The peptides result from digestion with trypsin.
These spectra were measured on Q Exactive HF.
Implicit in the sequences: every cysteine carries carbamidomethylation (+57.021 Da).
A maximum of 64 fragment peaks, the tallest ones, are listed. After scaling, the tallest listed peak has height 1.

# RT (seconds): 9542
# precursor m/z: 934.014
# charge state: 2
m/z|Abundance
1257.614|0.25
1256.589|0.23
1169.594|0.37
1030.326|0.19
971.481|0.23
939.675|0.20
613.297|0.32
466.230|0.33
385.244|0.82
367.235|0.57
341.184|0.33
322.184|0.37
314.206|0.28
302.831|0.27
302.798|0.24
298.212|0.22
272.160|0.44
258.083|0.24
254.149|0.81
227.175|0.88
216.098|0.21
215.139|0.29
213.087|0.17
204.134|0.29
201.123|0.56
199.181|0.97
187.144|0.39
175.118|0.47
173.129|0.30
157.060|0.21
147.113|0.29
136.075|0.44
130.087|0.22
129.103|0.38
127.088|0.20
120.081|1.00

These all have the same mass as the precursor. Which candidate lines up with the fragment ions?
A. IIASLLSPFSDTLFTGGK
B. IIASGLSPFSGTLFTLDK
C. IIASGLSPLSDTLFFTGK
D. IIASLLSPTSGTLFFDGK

Option D.

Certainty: 99%
Identified fragments:
120.081 → imm F
129.103 → y1-H2O
130.087 → y1-NH3
147.113 → y1
173.129 → internal-SL-CO
187.144 → internal-TL-CO
199.181 → a2
201.123 → internal-SL
204.134 → y2
215.139 → internal-TL
227.175 → b2
254.149 → internal-IAS-H2O
272.160 → internal-IAS
298.212 → b3
314.206 → internal-SLL
367.235 → b4-H2O
385.244 → b4
466.230 → y4
613.297 → y5
971.481 → y9
1169.594 → y11